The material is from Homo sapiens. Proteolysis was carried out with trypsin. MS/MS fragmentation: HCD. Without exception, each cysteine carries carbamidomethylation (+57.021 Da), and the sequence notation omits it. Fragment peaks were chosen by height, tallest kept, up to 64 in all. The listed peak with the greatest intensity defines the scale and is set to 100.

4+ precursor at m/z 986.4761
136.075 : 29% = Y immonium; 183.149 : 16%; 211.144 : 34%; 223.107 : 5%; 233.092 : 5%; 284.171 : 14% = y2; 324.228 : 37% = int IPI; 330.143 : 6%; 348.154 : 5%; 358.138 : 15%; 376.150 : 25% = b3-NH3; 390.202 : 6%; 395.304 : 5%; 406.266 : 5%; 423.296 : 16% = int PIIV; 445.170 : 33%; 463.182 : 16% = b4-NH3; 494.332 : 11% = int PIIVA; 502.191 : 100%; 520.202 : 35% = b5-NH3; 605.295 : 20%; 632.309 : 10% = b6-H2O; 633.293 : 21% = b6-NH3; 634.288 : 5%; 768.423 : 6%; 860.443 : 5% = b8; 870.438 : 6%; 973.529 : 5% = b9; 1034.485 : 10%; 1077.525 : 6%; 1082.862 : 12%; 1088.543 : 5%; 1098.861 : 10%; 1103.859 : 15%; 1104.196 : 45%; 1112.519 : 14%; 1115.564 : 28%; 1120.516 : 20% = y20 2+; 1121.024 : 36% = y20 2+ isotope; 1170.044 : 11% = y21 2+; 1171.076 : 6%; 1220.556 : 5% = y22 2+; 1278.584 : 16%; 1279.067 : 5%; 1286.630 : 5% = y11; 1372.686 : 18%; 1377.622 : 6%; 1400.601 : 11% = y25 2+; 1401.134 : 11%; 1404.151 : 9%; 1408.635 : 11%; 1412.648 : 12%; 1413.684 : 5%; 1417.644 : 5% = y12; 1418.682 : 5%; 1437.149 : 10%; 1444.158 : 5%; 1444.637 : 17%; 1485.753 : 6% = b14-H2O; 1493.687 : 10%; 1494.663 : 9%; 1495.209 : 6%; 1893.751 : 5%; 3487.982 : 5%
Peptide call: QTYSGIPIIVANMDTVGTFEM[Oxidation]AAVMSQHSMFTAIHK
Estimated probability: 0.45
Not ruled out: QTYSGIPIIVANMDTVGTFEMAAVM[Oxidation]SQHSMFTAIHK 0.15; none of these 0.40